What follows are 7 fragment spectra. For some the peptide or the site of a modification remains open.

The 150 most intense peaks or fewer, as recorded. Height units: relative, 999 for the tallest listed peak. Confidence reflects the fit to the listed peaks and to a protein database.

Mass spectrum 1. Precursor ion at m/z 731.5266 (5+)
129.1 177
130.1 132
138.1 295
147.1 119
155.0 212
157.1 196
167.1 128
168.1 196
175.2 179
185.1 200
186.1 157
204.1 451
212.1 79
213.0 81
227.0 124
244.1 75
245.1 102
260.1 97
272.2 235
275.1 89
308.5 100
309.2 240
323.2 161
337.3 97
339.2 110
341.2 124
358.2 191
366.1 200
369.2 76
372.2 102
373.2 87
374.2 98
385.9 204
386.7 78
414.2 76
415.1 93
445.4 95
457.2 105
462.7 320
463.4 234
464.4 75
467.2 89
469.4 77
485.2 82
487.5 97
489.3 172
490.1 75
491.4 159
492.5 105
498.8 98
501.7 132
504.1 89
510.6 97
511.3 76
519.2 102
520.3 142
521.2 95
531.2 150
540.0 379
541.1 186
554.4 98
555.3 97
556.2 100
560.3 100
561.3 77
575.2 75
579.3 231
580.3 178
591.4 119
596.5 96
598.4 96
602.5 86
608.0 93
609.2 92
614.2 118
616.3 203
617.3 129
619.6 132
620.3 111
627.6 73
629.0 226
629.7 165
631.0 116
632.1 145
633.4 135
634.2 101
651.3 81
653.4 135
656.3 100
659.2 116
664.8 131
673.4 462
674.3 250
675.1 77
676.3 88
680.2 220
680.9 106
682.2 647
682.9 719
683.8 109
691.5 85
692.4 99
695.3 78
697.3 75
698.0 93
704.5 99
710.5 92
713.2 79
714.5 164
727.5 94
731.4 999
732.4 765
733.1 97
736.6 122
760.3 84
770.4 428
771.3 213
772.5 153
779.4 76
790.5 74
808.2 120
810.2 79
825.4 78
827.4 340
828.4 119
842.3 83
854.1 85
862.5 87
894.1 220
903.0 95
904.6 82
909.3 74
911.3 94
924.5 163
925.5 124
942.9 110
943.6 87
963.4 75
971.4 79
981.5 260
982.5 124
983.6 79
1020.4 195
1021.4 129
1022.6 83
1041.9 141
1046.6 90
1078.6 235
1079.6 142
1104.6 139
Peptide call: RDSDM(ox)AS(ph)HIQQPGGHGNPGPAPSPSPGPGPGPGASER picked at isotope +1 (confidence 0.60); alternatively RDS(ph)DM(ox)ASHIQQPGGHGNPGPAPSPSPGPGPGPGASER picked at isotope +1 (confidence 0.40)
Fragment annotation (top candidate): 682.9 (b12-H3PO4++) | 673.4 (y7+) | 770.4 (y8+) | 540.0 (y12++) | 827.4 (y9+) | 981.5 (y11+) | 1078.6 (y12+) | 272.2 (b2+) | 894.1 (b17-H3PO4++) | 771.3 (y8+ iso1) | 616.3 (y6+) | 175.2 (y1+) | 129.1 (a1+) | 924.5 (y10+) | 1079.6 (y12+ iso1) | 982.5 (y11+ iso1) | 341.2 (b3-H2O+) | 828.4 (y9+ iso1) | 457.2 (b4-NH3+) | 519.2 (y5+) | 692.4 (b6+) | 842.3 (b7-NH3+)

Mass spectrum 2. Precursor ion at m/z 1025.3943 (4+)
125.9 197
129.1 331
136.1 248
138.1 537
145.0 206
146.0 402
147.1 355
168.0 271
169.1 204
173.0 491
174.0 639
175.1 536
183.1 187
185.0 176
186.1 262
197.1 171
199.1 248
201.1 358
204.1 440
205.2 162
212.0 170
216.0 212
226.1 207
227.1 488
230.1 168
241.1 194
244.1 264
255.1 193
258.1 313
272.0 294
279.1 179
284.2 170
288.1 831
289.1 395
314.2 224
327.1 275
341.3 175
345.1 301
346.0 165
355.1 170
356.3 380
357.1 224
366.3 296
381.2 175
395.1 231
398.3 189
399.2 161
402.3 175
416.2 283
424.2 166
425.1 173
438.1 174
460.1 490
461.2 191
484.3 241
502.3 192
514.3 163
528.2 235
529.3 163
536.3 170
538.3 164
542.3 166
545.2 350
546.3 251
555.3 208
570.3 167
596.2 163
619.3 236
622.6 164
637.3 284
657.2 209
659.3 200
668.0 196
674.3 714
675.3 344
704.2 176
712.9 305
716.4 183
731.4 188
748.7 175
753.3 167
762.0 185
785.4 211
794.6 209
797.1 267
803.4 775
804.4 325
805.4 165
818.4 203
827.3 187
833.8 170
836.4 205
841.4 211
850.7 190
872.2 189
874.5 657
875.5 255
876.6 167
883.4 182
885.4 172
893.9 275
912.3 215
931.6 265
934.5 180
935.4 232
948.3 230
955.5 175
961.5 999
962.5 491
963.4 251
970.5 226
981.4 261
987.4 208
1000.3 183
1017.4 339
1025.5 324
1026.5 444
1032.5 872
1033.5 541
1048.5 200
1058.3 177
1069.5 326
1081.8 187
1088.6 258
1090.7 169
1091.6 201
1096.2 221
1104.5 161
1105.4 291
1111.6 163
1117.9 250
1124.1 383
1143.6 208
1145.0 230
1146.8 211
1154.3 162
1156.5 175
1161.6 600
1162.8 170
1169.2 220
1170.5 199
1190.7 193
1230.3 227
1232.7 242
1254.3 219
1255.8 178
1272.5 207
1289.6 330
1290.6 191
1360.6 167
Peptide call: not identified

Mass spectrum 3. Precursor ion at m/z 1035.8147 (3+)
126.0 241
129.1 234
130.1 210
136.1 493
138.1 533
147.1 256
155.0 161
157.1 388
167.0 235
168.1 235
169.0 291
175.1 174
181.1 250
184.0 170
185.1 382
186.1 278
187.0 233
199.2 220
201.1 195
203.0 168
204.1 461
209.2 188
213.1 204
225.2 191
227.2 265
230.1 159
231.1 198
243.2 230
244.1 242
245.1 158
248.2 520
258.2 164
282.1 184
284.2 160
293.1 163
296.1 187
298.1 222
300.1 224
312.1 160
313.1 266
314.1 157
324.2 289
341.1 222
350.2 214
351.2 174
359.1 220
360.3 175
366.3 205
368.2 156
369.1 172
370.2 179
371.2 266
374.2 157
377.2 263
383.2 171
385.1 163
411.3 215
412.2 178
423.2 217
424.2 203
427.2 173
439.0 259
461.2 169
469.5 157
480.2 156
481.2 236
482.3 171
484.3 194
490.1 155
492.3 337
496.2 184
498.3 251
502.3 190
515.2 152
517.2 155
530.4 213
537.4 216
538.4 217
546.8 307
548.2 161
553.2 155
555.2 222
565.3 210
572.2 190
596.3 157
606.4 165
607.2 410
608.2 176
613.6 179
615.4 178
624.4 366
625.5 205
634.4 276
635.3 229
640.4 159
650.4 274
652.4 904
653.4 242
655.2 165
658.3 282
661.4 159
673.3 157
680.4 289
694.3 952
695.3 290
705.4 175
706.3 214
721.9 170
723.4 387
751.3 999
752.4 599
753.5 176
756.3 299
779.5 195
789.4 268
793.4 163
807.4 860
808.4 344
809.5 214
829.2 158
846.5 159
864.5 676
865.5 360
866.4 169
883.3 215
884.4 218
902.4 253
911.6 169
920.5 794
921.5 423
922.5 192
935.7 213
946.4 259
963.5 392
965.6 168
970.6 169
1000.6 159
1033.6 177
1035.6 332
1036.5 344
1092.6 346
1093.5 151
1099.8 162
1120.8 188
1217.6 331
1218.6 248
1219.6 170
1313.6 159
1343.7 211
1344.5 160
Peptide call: ALQDSHVIVEGGSGEGQGS(ph)PSLLLSDDETK (confidence 0.80); alternatively ALQDSHVIVEGGS(ph)GEGQGSPSLLLSDDETK (confidence 0.15)
Fragment annotation (top candidate): 751.3 (b7+) | 694.3 (y6+) | 652.4 (b6+) | 807.4 (y7+) | 920.5 (y8+) | 864.5 (b8+ or y25+++) | 752.4 (b7+ iso1) | 248.2 (y2+) | 921.5 (y8+ iso1) | 607.2 (y5+) | 963.5 (b9+) | 157.1 (a2+) | 185.1 (b2+) | 1092.6 (b10+) | 808.4 (y7+ iso1) | 492.3 (y4+) | 1217.6 (y11+) | 546.8 (b10++) | 695.3 (y6+ iso1) | 789.4 (y7-H2O+) | 377.2 (y3+) | 147.1 (y1+) | 902.4 (y8-H2O+) | 498.3 (b5-NH3+) | 1218.6 (y11+ iso1) | 653.4 (b6+ iso1) | 1343.7 (y13-H3PO4+) | 231.1 (y2-NH3+) | 1033.6 (y9+) | 608.2 (y5+ iso1) | 1344.5 (y13-H3PO4+ iso1) | 230.1 (y2-H2O+) | 846.5 (b8-H2O+) | 515.2 (b5+)

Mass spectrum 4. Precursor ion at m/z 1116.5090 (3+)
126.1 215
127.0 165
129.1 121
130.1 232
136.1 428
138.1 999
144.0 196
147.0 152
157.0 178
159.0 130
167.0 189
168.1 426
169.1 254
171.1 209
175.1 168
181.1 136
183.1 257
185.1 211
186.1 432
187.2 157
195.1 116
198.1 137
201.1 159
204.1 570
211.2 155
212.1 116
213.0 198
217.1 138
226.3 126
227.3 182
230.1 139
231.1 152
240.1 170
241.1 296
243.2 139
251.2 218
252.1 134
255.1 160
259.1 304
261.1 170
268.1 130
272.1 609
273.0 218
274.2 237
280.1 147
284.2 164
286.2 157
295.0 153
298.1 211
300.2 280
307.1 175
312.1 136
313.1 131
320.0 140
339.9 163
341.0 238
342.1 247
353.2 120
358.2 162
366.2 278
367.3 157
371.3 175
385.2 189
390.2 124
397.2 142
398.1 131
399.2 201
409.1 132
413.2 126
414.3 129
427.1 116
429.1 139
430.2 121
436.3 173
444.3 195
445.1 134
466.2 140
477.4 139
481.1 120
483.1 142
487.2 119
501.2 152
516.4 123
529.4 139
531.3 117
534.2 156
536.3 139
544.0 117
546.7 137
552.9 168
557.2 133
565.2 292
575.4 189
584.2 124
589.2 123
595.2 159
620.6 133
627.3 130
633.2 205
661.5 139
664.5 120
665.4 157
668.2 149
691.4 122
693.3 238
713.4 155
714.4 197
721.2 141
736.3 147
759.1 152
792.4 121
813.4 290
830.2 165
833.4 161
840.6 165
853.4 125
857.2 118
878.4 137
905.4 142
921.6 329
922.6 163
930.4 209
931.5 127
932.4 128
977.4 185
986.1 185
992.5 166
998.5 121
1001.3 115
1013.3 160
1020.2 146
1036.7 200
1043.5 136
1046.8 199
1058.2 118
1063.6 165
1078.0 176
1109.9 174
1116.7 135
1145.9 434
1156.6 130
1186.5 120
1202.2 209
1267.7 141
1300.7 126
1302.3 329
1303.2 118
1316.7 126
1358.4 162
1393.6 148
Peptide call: STEESLS(ph)EDAFTESELSPIREELLSSEPR (confidence 0.70); alternatively S(ph)TEESLSEDAFTESELSPIREELLSSEPR (confidence 0.15); alternatively ST(ph)EESLSEDAFTESELSPIREELLSSEPR (confidence 0.05); alternatively STEES(ph)LSEDAFTESELSPIREELLSSEPR (confidence 0.05)
Fragment annotation (top candidate): 272.1 (y2+) | 1145.9 (y20++) | 921.6 (y16++) | 1302.3 (y23-H3PO4++) | 171.1 (b2-H2O+) | 930.4 (y8+) | 1036.7 (y18++) | 575.4 (y5+) | 986.1 (y17++) | 175.1 (y1+) | 534.2 (b5+) | 1267.7 (y22++) | 931.5 (y8+ iso1)

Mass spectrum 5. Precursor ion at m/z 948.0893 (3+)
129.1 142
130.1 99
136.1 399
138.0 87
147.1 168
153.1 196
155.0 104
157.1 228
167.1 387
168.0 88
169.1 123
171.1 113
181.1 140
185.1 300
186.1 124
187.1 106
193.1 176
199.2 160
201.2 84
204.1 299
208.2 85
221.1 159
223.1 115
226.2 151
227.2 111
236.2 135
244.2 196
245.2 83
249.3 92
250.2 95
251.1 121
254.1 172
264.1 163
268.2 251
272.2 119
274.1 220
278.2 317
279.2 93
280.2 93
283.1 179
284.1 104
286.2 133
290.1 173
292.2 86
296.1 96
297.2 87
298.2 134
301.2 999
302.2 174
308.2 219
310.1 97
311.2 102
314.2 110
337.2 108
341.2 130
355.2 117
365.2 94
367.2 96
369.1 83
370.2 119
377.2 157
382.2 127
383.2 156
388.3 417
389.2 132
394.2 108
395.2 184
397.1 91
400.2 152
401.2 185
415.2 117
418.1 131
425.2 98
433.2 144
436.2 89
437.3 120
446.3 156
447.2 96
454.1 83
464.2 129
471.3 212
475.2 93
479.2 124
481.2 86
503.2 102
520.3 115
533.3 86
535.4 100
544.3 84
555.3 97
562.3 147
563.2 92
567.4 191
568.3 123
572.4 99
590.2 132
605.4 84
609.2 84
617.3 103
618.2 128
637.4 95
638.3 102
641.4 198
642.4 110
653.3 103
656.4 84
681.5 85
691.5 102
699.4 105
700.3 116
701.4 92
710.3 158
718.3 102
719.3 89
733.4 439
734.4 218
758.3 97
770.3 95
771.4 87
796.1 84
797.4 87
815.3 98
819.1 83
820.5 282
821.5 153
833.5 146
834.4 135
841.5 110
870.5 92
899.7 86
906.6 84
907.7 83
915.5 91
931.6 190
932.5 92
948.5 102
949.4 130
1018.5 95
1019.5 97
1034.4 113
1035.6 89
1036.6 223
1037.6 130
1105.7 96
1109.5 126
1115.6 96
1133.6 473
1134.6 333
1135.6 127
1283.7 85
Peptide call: GYSYFTGSS(ph)PPLSPSTPSESPTFSPGK (confidence 0.35); alternatively GYSYFTGSSPPLS(ph)PSTPSESPTFSPGK (confidence 0.30); alternatively GYSYFTGSSPPLSPST(ph)PSESPTFSPGK (confidence 0.10); alternatively GYSYFTGS(ph)SPPLSPSTPSESPTFSPGK (confidence 0.05); alternatively another sequence or form (confidence 0.20)
Fragment annotation (top candidate): 301.2 (y3+) | 1133.6 (y11+) | 733.4 (y7+) | 388.3 (y4+) | 136.1 (imm(Y)) | 1134.6 (y11+ iso1) | 204.1 (y2+) | 820.5 (y8+) | 1036.6 (y10+) | 308.2 (b3+) | 734.4 (y7+ iso1) | 471.3 (b4+) | 193.1 (a2+) | 290.1 (b3-H2O+) | 147.1 (y1+) | 221.1 (b2+) | 821.5 (y8+ iso1) | 389.2 (y4+ iso1) | 1037.6 (y10+ iso1) | 370.2 (y4-H2O+) | 535.4 (y5+) | 1019.5 (y10-NH3+) | 758.3 (b7-H2O+) | 1105.7 (b22-H3PO4++) | 1115.6 (y11-H2O+) | 1018.5 (y10-H2O+)

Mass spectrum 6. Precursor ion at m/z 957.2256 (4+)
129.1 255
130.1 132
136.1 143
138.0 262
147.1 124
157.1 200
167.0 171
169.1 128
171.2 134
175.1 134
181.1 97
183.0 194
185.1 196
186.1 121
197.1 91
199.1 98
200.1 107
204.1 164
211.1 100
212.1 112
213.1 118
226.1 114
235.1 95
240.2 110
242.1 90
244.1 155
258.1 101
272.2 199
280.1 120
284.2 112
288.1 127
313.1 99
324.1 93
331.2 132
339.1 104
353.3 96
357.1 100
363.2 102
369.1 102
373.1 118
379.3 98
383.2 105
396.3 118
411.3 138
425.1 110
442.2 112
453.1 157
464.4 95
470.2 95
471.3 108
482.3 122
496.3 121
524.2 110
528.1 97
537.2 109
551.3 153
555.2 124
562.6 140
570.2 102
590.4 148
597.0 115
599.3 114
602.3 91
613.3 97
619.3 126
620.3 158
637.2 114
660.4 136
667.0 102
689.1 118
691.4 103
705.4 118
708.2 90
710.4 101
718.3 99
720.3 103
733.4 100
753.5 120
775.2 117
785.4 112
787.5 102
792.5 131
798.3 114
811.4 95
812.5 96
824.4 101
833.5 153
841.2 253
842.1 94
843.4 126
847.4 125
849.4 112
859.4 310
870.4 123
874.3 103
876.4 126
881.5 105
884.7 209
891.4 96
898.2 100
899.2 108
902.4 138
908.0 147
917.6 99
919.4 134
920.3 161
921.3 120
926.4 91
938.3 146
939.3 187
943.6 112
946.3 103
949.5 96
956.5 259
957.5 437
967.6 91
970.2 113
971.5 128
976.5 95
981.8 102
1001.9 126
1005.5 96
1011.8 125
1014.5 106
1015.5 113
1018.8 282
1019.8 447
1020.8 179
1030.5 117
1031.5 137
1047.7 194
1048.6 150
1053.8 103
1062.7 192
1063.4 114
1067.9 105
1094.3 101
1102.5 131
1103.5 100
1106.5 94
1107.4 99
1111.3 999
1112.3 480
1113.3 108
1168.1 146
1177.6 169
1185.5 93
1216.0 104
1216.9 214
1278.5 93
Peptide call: not identified

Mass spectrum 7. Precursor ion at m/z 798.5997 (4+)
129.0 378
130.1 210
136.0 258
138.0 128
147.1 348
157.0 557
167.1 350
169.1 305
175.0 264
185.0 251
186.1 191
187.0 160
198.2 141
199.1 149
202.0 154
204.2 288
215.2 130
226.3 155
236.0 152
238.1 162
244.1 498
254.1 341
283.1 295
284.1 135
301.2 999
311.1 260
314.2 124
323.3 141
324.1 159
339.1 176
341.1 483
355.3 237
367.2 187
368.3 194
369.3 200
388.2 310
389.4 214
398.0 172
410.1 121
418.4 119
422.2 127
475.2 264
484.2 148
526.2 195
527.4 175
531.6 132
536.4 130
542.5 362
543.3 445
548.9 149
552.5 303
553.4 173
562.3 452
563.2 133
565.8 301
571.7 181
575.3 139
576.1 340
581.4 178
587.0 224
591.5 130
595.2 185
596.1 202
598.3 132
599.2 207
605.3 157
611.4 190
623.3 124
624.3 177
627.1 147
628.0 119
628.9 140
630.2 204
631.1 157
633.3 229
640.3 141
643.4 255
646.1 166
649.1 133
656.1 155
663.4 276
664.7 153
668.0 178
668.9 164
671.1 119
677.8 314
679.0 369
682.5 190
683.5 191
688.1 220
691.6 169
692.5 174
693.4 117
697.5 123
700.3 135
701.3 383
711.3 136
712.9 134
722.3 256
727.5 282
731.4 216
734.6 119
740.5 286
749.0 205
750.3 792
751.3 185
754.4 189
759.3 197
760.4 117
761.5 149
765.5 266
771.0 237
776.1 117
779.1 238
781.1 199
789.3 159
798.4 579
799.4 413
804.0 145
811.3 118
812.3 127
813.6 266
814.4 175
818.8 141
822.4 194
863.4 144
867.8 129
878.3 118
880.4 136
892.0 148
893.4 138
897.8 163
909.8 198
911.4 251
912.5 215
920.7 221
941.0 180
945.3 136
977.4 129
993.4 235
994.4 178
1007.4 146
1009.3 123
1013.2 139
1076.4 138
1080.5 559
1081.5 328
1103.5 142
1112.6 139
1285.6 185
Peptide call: SSS(ph)PSSPAAVNHHSSSDISPVSNESTSSSPGK (confidence 0.65); alternatively SSSPSS(ph)PAAVNHHSSSDISPVSNESTSSSPGK (confidence 0.10); alternatively S(ph)SSPSSPAAVNHHSSSDISPVSNESTSSSPGK (confidence 0.05); alternatively SS(ph)SPSSPAAVNHHSSSDISPVSNESTSSSPGK (confidence 0.05)
Fragment annotation (top candidate): 301.2 (y3+) | 750.3 (y8+) | 1080.5 (y11+) | 157.0 (b2-H2O+) | 244.1 (b3-H3PO4+) | 341.1 (b4-H3PO4+) | 562.3 (y6+) | 701.3 (b22-H3PO4+++) | 129.0 (y1-H2O+) | 147.1 (y1+) | 1081.5 (y11+ iso1) | 388.2 (y4+) | 204.2 (y2+) | 175.0 (b2+) | 475.2 (y5+) | 993.4 (y10+) | 526.2 (b5+) | 754.4 (b9-H3PO4+) | 751.3 (y8+ iso1) | 994.4 (y10+ iso1) | 563.2 (y6+ iso1)

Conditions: Origin (species): Mus musculus. Mass spectrometer used: Orbitrap Fusion Lumos. Fragment m/z values are accurate only to about 0.5.